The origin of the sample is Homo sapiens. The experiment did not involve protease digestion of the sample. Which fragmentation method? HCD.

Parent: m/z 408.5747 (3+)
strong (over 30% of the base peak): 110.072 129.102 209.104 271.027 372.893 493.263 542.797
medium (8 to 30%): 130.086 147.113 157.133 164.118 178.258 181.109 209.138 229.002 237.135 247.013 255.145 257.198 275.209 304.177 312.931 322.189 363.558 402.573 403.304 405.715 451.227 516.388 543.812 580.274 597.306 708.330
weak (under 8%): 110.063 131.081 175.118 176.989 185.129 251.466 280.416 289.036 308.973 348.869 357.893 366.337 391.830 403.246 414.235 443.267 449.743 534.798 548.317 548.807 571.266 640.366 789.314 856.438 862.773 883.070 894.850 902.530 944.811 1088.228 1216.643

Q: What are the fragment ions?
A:
m/z 110.07: imm(H)
m/z 129.10: y1-H2O
m/z 130.09: y1-NH3
m/z 147.11: y1
m/z 181.11: a2
m/z 209.10: b2
m/z 257.20: y2-H2O
m/z 275.21: y2
m/z 304.18: b3-H2O
m/z 322.19: b3
m/z 402.57: p-H2O+++
m/z 403.30: y3
m/z 451.23: b4
m/z 516.39: y4
m/z 580.27: b5
m/z 708.33: b6
m/z 902.53: y7

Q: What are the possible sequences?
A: HAIEEQIKKK
Confidence: 99%
Next best: none found

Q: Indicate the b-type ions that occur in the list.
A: b2, b3, b4, b5 and b6.

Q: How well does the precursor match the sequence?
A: Calculation gives m/z 408.5751, hence an error of -0.9 ppm.